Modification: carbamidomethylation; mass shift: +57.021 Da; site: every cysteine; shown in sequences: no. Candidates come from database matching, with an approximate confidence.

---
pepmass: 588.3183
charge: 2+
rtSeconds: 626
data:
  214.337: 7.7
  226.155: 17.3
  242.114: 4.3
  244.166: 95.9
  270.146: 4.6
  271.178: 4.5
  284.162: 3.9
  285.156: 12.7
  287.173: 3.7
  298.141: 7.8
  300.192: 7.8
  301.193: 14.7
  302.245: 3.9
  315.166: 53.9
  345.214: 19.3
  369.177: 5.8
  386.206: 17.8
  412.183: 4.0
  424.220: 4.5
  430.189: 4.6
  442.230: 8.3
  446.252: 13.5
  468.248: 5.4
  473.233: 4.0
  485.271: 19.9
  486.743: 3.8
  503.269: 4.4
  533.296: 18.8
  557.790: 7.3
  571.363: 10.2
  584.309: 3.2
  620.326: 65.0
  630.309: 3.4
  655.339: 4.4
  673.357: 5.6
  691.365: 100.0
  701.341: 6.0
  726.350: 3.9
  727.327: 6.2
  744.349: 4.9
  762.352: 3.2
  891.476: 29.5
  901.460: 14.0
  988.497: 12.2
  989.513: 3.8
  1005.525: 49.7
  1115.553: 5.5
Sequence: AVNK(+72.02)ASSTTPK, favoured, 75%; or none of these, outside chance, 25%
Neutral mass: 1174.622 Da
Assigned peaks: y2 = 244.17, y3 = 345.21, y5 = 533.30, y6 = 620.33, y7 = 691.37, y8 = 891.48, y9 = 1005.53, y9++ = 503.27, b3 = 285.16, b4 = 485.27, y2-H2O = 226.16, y7-H2O = 673.36, y9-NH3 = 988.50, b4-NH3 = 468.25, b5-NH3++ = 270.15, internal NK(+72.02)-CO = 287.17, internal NK(+72.02) = 315.17, internal NK(+72.02)A = 386.21, internal NK(+72.02)AS = 473.23

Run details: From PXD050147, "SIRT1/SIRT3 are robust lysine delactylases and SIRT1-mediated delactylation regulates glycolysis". The sample material stems from Homo sapiens. The study asks whether the sirtuins SIRT1 and SIRT3 remove lysine lactylation (Kla) and which proteins they target. Proteins from wild-type, SIRT1 knockout and SIRT3 knockout HepG2 cells were digested, and lactylated or acetylated peptides were enriched with pan-specific antibodies and quantified. The sample: strain: HepG2; material: cells; health: hepatoblastoma; genotype: SIRT1 knockout; extract: lysine lactylation peptide enrichment (pan anti-Kla). The protease used was trypsin. Instrument used: Q Exactive HF. Fragmentation used: HCD.